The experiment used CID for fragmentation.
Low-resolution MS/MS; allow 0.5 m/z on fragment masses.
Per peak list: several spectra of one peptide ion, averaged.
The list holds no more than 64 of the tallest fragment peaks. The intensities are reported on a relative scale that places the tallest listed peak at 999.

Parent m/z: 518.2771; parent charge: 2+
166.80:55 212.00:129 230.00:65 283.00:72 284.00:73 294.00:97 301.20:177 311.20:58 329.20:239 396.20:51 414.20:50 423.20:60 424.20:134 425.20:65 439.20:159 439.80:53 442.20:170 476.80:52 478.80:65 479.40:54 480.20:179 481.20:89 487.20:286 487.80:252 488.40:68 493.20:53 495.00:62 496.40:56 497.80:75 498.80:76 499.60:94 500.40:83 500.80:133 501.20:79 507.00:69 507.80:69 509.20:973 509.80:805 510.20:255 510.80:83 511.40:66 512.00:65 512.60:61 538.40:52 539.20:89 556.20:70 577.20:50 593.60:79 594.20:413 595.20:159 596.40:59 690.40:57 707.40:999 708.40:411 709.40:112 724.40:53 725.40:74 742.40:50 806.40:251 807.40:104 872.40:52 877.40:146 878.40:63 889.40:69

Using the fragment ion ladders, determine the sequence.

The uncharged mass of the precursor at m/z 518.2771 (2+) is 1034.540 Da.

y ladder, starting at 19.018 for water plus a proton, read from the C-terminus:
y2 294.00: +274.98 = a gap that fits F + K/Q, or K/Q + M(+15.99) (order open)
y3 423.20: +129.20 = E
y4 480.20: +57.00 = G
y5 594.20: +114.00 = N
y6 707.40: +113.20 = L/I
y7 806.40: +99.00 = V
y8 877.40: +71.00 = A
Step from the last y ion to MH+: 158.15 = a gap that fits A + S, or G + T (order open)

b fragments, read from the N-terminus, starting with one proton (1.007):
b? 230.00: +228.99 = a gap that fits D + N, or K/Q + T (order open)
b? 329.20: +99.20 = V
b? 442.20: +113.00 = L/I
b? 556.20: +114.00 = N
b? 742.40: +186.20 = a gap that fits W, or A + D, or E + G, or S + V (order open)
b? 889.40: +147.00 = F
Between the last b ion and the whole peptide (MH+ - H2O): 128.14 = K/Q

The steps fix {158.15}AVLNGEF(K/Q), where a mass stands for residues that they leave open. Leu and Ile weigh the same, so both are written L.

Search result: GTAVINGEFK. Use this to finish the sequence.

The gap of 158.15 is GT, calculated 158.069.
Whole peptide: calculated 1034.540 Da, measured 1034.540.

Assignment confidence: 99%
Annotation: 212.00 (b(3)-H2O+), 230.00 (b(3)+), 294.00 (y(2)+), 301.20 (a(4)+), 311.20 (b(4)-H2O+), 329.20 (b(4)+), 414.20 (a(5)+), 423.20 (y(3)+), 424.20 (b(5)-H2O+), 439.20 (y(8)++), 442.20 (b(5)+), 480.20 (y(4)+), 509.20 (precursor-H2O++), 539.20 (b(6)-NH3+), 556.20 (b(6)+), 577.20 (y(5)-NH3+), 594.20 (y(5)+), 595.20 (y(5)+ 13C), 707.40 (y(6)+), 708.40 (y(6)+ 13C), 724.40 (b(8)-H2O+), 742.40 (b(8)+), 806.40 (y(7)+), 807.40 (y(7)+ 13C), 872.40 (b(9)-NH3+), 877.40 (y(8)+), 878.40 (y(8)+ 13C), 889.40 (b(9)+)